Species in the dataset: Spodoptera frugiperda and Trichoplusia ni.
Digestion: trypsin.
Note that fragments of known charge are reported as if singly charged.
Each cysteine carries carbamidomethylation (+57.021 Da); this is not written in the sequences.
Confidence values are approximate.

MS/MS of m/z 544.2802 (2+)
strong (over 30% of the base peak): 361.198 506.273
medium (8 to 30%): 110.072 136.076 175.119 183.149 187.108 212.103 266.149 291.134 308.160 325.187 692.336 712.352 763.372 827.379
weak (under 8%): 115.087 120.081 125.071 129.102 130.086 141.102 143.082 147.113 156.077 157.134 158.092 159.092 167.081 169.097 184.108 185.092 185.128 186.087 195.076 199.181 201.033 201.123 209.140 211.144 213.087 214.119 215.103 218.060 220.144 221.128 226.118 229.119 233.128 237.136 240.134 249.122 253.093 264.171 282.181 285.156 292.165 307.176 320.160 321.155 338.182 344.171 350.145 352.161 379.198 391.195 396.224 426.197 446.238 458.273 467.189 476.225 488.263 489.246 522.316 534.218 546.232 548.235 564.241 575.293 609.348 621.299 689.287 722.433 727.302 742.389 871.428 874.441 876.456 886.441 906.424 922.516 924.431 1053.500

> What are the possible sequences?
NPLAADPAYR
Confidence: very strong, 99%
Could also be: none

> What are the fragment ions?
115.087 -> AA-CO internal | 136.076 -> immonium Y | 141.102 -> PA-CO internal | 143.082 -> AA internal | 157.134 -> LA-CO internal | 158.092 -> y1-NH3 | 169.097 -> PA internal | 175.119 -> y1 | 183.149 -> PL-CO internal | 184.108 -> a2 | 185.092 -> DP-CO internal | 185.128 -> LA internal | 195.076 -> b2-NH3 | 211.144 -> PL internal | 212.103 -> b2 | 213.087 -> DP internal | 282.181 -> PLA internal | 307.176 -> b3-H2O | 308.160 -> b3-NH3 | 321.155 -> y2-NH3 | 325.187 -> b3 | 338.182 -> y2 | 379.198 -> b4-NH3 | 396.224 -> b4 | 488.263 -> y4-H2O | 489.246 -> y4-NH3 | 506.273 -> y4 | 621.299 -> y5 | 692.336 -> y6 | 763.372 -> y7 | 876.456 -> y8

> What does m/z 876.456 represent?
What appears at m/z 876.456 is y8, namely the last 8 residues (LAADPAYR), charge 1+.

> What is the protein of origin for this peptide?
Dynein axonemal assembly factor 1 homolog (LOC118272041, A0A9R0EM61, Spodoptera frugiperda), residues 313 to 322.

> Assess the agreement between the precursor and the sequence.
Theory gives m/z 544.2802; the error is then 0.0 ppm.

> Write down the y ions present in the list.
y1, y2, y4, y5, y6, y7 and y8.